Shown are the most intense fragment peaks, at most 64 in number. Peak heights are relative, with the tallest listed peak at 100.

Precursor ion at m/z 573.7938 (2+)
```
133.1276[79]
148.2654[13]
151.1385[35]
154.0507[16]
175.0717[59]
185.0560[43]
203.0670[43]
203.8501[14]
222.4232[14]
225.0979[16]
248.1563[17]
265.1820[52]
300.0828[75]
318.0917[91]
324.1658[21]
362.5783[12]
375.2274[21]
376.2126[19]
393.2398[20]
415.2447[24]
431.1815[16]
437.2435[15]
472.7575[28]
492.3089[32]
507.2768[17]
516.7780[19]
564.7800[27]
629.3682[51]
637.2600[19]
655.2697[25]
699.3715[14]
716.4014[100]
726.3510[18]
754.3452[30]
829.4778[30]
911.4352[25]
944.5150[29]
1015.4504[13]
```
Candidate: DSDLSHVQNK[Label:2H(4)]
Assignment confidence: strong
Modifications: a SILAC label on K10
Chemical formula: C46H71[2H]4N15O19
Calculated monoisotopic mass: 1145.5615 Da
Precursor error: +10.1 ppm
Share of listed intensity explained: 87%
Bond coverage: 8 of 9
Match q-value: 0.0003
Source protein: Heterogeneous nuclear ribonucleoprotein Q (SYNCRIP, O60506)
Location: 82-91
Protein's organism: Homo sapiens
Order not shown by the fragments: D1-S2
Interpreted peaks:
ion	m/z
y1-H2O	133.1276
y1	151.1385
a2	175.0717
b2-H2O	185.0560
b2	203.0670
internal SH	225.0979
y2-NH3	248.1563
y2	265.1820
b3-H2O	300.0828
b3	318.0917
internal SHV	324.1658
y3-H2O	375.2274
y3-NH3	376.2126
y3	393.2398
y7++	415.2447
b4	431.1815
y8++	472.7575
y4	492.3089
y9-H2O++	507.2768
parent-H2O++	564.7800
y5	629.3682
b6-H2O	637.2600
b6	655.2697
y6-NH3	699.3715
y6	716.4014
b7	754.3452
y7	829.4778
y8	944.5150

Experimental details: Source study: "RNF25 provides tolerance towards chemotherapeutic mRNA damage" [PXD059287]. Sample organism: Homo sapiens. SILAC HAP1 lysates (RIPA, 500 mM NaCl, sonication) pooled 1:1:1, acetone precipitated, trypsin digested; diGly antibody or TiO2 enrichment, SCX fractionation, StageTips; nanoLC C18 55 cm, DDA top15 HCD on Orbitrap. Sample conditions: strain: HAP1; material: cells; dose: 5 µM; time: 4 hours; extract: diGly (ubiquitin remnant) peptide enrichment. Proteolysis was carried out with trypsin. Data were collected with HCD fragmentation on Q Exactive Plus.